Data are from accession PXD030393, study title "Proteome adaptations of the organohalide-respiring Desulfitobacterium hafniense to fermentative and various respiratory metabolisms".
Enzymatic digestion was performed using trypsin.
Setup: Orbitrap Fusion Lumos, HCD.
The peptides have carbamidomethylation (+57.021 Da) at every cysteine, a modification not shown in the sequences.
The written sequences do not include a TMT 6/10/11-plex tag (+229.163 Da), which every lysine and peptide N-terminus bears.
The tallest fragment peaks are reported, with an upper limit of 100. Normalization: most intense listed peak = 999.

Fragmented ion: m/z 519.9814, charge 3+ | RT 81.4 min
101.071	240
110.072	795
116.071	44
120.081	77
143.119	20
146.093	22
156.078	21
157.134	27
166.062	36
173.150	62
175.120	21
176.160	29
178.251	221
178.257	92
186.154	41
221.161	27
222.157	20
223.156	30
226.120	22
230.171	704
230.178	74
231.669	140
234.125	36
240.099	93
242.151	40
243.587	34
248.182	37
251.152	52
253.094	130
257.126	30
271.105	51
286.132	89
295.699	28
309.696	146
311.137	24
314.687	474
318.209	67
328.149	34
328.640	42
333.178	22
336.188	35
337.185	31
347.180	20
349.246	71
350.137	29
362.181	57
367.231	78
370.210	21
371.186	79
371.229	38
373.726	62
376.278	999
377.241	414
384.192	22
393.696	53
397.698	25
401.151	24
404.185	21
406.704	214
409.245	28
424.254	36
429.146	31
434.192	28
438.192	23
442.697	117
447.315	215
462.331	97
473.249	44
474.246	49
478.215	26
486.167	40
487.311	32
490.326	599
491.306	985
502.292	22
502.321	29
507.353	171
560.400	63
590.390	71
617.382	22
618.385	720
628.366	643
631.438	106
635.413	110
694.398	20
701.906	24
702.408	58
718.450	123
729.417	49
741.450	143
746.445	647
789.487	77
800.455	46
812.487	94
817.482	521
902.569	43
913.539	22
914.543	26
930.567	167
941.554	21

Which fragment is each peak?
376.278 = y1, 491.306 = y2, 110.072 = imm(H), 618.385 = b3, 230.171 = tag ion, 746.445 = b4, 628.366 = y3, 490.326 = b2, 817.482 = b5, 314.687 = y3++, 377.241 = b1, 101.071 = imm(Q), 930.567 = b6, 741.450 = y4, 253.094 = int. HD, 718.450 = a4, 462.331 = a2, 812.487 = y5, 120.081 = imm(F), 789.487 = a5, 590.390 = a3, 349.246 = a1, 251.152 = int. LH, 729.417 = b4-NH3, 800.455 = b5-NH3, 902.569 = a6, 242.151 = int. IQ, 371.229 = y4++, 257.126 = int. QQ, 223.156 = int. LH-CO, 913.539 = b6-NH3, 370.210 = int. IQQ

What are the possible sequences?
FIQQALHDK
Reliability: almost certain, 99%

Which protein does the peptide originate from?
ABC transporter related (Dhaf_0341, B8G1N5), residues 522 to 530.

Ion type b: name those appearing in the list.
b1, b2, b3, b4, b5 and b6.

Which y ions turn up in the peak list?
y1, y2, y3, y4 and y5.